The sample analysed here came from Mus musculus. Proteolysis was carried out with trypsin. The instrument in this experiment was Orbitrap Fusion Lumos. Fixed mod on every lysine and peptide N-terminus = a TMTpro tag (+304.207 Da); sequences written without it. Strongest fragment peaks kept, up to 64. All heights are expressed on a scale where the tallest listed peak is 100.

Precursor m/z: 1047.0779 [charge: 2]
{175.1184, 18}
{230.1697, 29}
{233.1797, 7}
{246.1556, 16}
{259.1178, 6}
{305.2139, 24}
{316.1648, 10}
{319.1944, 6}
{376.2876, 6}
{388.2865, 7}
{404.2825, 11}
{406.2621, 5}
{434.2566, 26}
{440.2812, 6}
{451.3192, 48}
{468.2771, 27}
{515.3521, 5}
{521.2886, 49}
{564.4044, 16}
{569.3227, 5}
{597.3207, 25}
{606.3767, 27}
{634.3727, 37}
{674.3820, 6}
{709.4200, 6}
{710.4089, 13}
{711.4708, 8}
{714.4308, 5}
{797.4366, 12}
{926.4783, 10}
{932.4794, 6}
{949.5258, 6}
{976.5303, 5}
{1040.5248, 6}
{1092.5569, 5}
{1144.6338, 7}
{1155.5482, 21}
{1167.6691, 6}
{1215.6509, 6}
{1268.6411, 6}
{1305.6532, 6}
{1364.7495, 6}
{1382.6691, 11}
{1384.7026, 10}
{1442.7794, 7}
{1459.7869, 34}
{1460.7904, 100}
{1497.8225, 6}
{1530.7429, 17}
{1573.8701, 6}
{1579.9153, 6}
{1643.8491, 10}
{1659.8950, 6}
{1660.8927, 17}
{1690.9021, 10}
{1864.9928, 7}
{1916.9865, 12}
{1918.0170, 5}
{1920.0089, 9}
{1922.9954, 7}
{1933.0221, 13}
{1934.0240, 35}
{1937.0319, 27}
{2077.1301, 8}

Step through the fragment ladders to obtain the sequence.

For the precursor at m/z 1047.0779 in charge state 2+, the neutral mass is 2092.141 Da.

Start at 19.018 (water plus a proton) and follow the y series from the C-terminus:
y1 451.3192: +432.3014 = K(+304.21)
y2 564.4044: +113.0852 = L/I
y3 711.4708: +147.0664 = F
y(n) 1167.6691: +456.1983 = a gap, not read here
Remainder from the last y ion to MH+: 925.48 = a gap, not read here

In the b series, reading runs from the N-terminus and begins at a proton (1.007):
b1 468.2771: +467.2698 = Y with the terminal +304.21
b2 597.3207: +129.0436 = E
b3 710.4089: +113.0882 = L/I
b4 797.4366: +87.0277 = S
b5 926.4783: +129.0417 = E
b6 1040.5248: +114.0465 = N
b7 1155.5482: +115.0234 = D
b8 1268.6411: +113.0929 = L/I
b9 1382.6691: +114.0280 = N
Between the last b ion and the whole peptide (MH+ - H2O): 692.47 = a gap, not read here

Calculated mass 2092.134 Da; matched peptide YELSENDLNFIK. The mass differences alone cannot distinguish L from I.

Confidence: secure, 99%
Peak labels: cleaved tag 305.2139, a1 440.2812, y1 451.3192, b1 468.2771, y2 564.4044, a2 569.3227, b2 597.3207, b3 710.4089, y3 711.4708, b4 797.4366, b5 926.4783, b6 1040.5248, b7 1155.5482, y7 1167.6691, b8 1268.6411, b9 1382.6691